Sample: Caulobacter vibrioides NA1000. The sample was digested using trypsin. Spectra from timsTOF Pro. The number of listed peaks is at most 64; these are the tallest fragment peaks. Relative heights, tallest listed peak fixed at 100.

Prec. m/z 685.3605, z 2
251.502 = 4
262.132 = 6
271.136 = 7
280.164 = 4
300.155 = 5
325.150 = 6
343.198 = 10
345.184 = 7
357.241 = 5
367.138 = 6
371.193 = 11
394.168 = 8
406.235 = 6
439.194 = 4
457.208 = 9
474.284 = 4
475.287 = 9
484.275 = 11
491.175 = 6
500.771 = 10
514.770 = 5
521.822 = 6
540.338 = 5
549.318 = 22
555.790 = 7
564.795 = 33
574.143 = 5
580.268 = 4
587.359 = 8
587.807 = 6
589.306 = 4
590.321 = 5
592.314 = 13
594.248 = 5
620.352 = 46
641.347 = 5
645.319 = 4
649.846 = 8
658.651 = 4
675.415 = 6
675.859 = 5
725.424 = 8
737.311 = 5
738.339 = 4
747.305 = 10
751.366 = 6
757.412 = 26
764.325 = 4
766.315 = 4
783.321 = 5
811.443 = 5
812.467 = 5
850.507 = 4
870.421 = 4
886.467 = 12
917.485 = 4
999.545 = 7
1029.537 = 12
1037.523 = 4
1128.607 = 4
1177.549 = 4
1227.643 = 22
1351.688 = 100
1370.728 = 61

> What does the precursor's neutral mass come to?
The expression (m/z − 1.00728) × 2 evaluates to 1368.706 Da.

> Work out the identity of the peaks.
internal-AVE (300.155); a4 (343.198); b4 (371.193); b5 (484.275); y5 (549.318); y10-18(2+) (555.790); y10(2+) (564.795); b12-18(2+) (589.306); y6 (620.352); y12(2+) (649.846); y7 (757.412); y8 (886.467); y9 (999.545); y11 (1227.643)

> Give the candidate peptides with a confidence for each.
AAVELEHAAGFVR
How sure: 0.90
Competing matches: none

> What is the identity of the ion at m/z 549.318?
It is y5 at m/z 549.318: the last 5 residues (AGFVR), charge 1+.